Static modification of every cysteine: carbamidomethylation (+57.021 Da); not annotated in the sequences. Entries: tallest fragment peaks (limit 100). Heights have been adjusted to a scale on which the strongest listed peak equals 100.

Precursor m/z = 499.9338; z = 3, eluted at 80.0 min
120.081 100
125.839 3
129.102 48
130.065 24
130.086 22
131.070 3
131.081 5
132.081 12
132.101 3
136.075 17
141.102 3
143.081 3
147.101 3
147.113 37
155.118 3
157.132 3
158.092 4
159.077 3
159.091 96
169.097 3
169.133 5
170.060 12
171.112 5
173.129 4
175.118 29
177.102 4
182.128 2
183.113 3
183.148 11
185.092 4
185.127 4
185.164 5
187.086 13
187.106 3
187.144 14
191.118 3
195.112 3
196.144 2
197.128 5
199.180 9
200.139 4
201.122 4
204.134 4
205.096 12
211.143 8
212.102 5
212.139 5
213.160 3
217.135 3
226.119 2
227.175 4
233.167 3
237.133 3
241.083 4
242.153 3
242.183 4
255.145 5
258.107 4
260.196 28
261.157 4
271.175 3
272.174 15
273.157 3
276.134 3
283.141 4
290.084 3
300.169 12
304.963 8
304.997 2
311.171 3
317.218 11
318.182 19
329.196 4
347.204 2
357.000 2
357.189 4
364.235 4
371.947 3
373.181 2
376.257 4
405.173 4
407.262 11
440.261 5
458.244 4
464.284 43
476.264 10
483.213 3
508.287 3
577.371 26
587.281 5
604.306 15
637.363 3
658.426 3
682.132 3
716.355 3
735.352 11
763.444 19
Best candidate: KAFQEMWLGFLK
Assignment confidence: high
Monoisotopic mass: 1496.7850 Da
Explained intensity: 62%
Bonds covered: 9 of 11
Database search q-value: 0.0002
Order not fixed by the main ion series: K1-A2, Q4-E5
Annotated peaks: y(1) +K (147.113) | y(2) +L (260.196) | y(3) +F (407.262) | y(3)++ (204.134) | y(4) +G (464.284) | y(5) +L (577.371) | y(6) +W (763.444) | b(2) +KA (200.139) | b(3) +F (347.204) | b(5) +QE (604.306) | b(6) +M (735.352) | y(1)-H2O (129.102) | y(1)-NH3 (130.086) | y(2)-H2O (242.183) | b(2)-H2O (182.128) | b(2)-NH3 (183.113) | b(3)-H2O (329.196) | b(4)-NH3 (458.244) | b(5)-NH3 (587.281) | internal LG (171.112) | internal GF-CO (177.102) | internal GF (205.096) | internal QE (258.107) | internal FL (261.157) | internal WL-CO (272.174) | internal FQ (276.134) | internal WL (300.169) | internal LGF (318.182) | internal WLG (357.189) | internal FQE (405.173) | immonium F (120.081) | immonium W (159.091)

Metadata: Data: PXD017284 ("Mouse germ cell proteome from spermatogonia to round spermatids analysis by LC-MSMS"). Sample: Mus musculus. The sample was digested using trypsin. Fragmentation was carried out by HCD, with Q Exactive HF as the instrument.